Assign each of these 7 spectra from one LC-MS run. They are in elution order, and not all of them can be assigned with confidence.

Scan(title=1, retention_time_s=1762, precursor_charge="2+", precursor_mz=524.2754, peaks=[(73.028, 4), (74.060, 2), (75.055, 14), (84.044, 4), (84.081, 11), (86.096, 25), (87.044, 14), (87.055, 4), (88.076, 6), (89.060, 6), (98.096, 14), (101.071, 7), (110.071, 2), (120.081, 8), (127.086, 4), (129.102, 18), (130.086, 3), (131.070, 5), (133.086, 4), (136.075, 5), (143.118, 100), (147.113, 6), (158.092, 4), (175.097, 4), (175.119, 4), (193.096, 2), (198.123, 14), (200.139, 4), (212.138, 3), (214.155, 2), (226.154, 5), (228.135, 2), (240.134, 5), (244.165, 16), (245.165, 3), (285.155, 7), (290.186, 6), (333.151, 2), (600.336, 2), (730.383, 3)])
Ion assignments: {"147.113": "y1 +K", "244.165": "y2 +P", "600.336": "y6", "285.155": "b2 +[Carbamidomethyl]-IN", "129.102": "y1-H2O", "130.086": "y1-NH3", "226.154": "y2-H2O", "143.118": "a1", "84.044": "E-H2O immonium", "84.081": "K-NH3 immonium", "86.096": "L/I immonium", "87.055": "N immonium", "136.075": "Y immonium"}
Proposed peptide: [Carbamidomethyl]-INYGGEIPK 65%

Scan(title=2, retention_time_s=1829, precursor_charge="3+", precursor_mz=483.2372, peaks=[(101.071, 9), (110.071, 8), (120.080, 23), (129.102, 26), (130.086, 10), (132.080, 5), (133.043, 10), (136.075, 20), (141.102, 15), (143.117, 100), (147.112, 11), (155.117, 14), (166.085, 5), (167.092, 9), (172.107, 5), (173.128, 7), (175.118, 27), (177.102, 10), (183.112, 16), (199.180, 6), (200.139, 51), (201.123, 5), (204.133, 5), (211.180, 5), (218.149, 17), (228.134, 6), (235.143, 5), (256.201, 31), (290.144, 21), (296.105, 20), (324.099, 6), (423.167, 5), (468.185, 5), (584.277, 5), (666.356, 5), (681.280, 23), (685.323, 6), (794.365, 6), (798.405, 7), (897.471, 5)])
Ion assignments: {"147.112": "y1 +K", "218.149": "y2 +A", "167.092": "y3 2+ +D", "584.277": "y5 +H[Carbamidomethyl]G", "685.323": "y6 +T", "798.405": "y7 +I", "897.471": "y8 +V", "228.134": "b2 +NI", "129.102": "y1-H2O", "130.086": "y1-NH3", "201.123": "y2-NH3", "200.139": "a2", "423.167": "int. C[Carbamidomethyl]YV", "468.185": "int. TH[Carbamidomethyl]GD", "110.071": "H immonium", "133.043": "C(cam) immonium", "136.075": "Y immonium"}
Proposed peptide: NIC[Carbamidomethyl]YVITH[Carbamidomethyl]GDAK 60%; or NIC[Carbamidomethyl]YVITHGD[Carbamidomethyl]AK 10%

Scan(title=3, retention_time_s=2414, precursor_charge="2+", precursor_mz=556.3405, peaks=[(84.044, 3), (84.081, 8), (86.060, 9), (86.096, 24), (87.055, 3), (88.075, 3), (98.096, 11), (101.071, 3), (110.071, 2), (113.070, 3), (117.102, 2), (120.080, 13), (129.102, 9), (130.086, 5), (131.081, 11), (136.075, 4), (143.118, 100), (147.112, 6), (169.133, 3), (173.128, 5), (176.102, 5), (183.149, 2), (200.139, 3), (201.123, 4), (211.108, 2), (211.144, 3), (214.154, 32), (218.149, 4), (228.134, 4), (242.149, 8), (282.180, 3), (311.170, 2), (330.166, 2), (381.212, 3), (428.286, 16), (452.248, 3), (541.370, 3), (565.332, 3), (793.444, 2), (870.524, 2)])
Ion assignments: {"147.112": "y1 +K", "218.149": "y2 +A", "428.286": "y4 +PL", "541.370": "y5 +I", "870.524": "y8 +SLE", "242.149": "b2 +[Carbamidomethyl]-IA", "129.102": "y1-H2O", "130.086": "y1-NH3", "200.139": "y2-H2O", "201.123": "y2-NH3", "311.170": "b3-H2O", "143.118": "a1", "214.154": "a2", "183.149": "int. IP-CO", "211.144": "int. IP", "282.180": "int. PLA", "330.166": "int. SLE", "84.044": "E-H2O immonium", "84.081": "K-NH3 immonium", "86.096": "L/I immonium"}
Proposed peptide: [Carbamidomethyl]-IASLEIPLAK 75%

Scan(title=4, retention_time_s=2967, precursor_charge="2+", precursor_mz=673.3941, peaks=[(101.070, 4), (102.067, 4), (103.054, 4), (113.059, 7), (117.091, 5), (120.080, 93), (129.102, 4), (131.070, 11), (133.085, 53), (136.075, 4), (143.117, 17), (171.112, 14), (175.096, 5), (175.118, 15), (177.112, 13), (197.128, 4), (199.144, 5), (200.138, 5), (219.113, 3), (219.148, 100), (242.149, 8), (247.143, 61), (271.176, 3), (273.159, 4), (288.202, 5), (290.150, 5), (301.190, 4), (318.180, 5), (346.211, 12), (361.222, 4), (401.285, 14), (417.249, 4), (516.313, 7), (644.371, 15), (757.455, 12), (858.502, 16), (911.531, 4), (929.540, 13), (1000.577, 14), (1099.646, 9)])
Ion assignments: {"175.118": "y1 +R", "288.202": "y2 +I", "401.285": "y3 +I", "516.313": "y4 +D", "644.371": "y5 +Q", "757.455": "y6 +L", "858.502": "y7 +T", "929.540": "y8 +A", "1000.577": "y9 +A", "1099.646": "y10 +V", "247.143": "b2 +FV", "346.211": "b3 +V", "417.249": "b4 +A", "271.176": "y2-NH3", "911.531": "y8-H2O", "219.148": "a2", "143.117": "int. VA-CO", "171.112": "int. VA", "199.144": "int. VV", "242.149": "int. LQ", "101.070": "Q immonium", "120.080": "F immonium"}
Proposed peptide: FVVAATLQDIIR 99%

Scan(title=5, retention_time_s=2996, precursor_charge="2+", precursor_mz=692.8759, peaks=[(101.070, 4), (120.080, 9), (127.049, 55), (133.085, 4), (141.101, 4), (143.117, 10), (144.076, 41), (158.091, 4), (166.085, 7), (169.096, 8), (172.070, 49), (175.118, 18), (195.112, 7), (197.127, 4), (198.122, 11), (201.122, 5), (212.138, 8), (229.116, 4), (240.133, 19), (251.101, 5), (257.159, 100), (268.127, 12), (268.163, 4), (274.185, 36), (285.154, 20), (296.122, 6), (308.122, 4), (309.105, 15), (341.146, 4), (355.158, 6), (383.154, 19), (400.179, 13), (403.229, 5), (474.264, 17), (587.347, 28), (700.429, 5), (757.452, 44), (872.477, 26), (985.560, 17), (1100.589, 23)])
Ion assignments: {"175.118": "y1 +R", "274.185": "y2 +V", "403.229": "y3 +E", "474.264": "y4 +A", "587.347": "y5 +I", "700.429": "y6 +I", "757.452": "y7 +G", "872.477": "y8 +D", "985.560": "y9 +L", "1100.589": "y10 +D", "172.070": "b1 +[Carbamidomethyl]-N", "285.154": "b2 +L", "400.179": "b3 +D", "158.091": "y1-NH3", "268.127": "b2-NH3", "383.154": "b3-NH3", "144.076": "a1", "257.159": "a2", "201.122": "int. LD-CO", "229.116": "int. LD"}
Proposed peptide: [Carbamidomethyl]-NLDLDGIIAEVR 85%

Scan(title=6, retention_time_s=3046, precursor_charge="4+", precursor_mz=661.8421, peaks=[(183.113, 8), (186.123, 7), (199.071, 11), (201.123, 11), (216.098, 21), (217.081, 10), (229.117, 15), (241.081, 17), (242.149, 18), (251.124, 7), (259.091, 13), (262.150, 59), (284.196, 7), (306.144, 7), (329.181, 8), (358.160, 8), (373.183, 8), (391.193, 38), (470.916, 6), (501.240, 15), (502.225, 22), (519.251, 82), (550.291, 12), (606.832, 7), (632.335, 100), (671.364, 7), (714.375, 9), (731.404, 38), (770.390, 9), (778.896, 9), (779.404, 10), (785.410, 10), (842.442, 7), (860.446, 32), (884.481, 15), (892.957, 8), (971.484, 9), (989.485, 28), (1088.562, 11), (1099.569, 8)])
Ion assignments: {"262.150": "y2 +SR", "391.193": "y3 +E", "519.251": "y4 +Q", "632.335": "y5 +I", "731.404": "y6 +V", "860.446": "y7 +E", "989.485": "y8 +E", "1088.562": "y9 +V", "186.123": "b1 +[Carbamidomethyl]-K", "785.410": "b6", "884.481": "b7 +V", "1099.569": "b9 +SQ", "550.291": "b9 2+", "606.832": "b10 2+ +L", "714.375": "b12 2+ +QS", "778.896": "b13 2+ +E", "892.957": "b15 2+ +VE", "373.183": "y3-H2O", "501.240": "y4-H2O", "502.225": "y4-NH3", "251.124": "y4-H2O 2+", "842.442": "y7-H2O", "971.484": "y8-H2O", "770.390": "b13-NH3 2+", "199.071": "int. SE-H2O", "201.123": "int. EV-CO", "216.098": "int. SQ", "217.081": "int. SE", "229.117": "int. EV", "241.081": "int. EE-H2O", "242.149": "int. QL", "259.091": "int. EE", "329.181": "int. SQL", "358.160": "int. EVE", "779.404": "b13 2+ iso1"}
Proposed peptide: [Carbamidomethyl]-KKLENDVSQLQSEVEEVIQESR 70%

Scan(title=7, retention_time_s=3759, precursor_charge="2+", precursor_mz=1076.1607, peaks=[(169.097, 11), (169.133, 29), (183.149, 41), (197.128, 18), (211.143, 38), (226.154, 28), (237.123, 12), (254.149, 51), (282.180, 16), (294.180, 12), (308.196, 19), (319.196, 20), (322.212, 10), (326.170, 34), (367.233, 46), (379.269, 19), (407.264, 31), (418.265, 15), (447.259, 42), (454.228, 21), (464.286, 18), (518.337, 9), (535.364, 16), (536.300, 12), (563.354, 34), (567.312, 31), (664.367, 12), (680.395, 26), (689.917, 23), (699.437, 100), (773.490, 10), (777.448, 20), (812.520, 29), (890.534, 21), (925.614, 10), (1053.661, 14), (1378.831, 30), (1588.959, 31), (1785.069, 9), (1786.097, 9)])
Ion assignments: {"319.196": "y3 +TAK", "418.265": "y4 +V", "699.437": "y7 +PAI", "812.520": "y8 +I", "1053.661": "y10 +QI", "1378.831": "y13 +PLD", "689.917": "y13 2+", "1588.959": "y15 +PL", "1785.069": "y17 +PV", "254.149": "b2 +[Carbamidomethyl]-VP", "367.233": "b3 +L", "464.286": "b4 +P", "563.354": "b5 +V", "773.490": "b7 +PL", "226.154": "a2", "169.097": "int. PA", "169.133": "int. PV-CO", "183.149": "int. PL-CO", "197.128": "int. PV", "211.143": "int. PL", "282.180": "int. IPA", "294.180": "int. PVP", "308.196": "int. PLP", "326.170": "int. PLD", "407.264": "int. PLPV", "454.228": "int. PLDQ", "567.312": "int. PLDQI", "664.367": "int. PLPLDQ", "680.395": "int. PLDQII"}
Proposed peptide: [Carbamidomethyl]-VPLPVPLPLDQIIPAIVTAK 70%

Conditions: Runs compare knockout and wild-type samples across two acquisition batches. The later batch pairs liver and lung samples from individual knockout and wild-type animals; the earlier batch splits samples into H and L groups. Recorded for this sample: genotype: wild type. Digested with trypsin. Precursor fragmentation: HCD.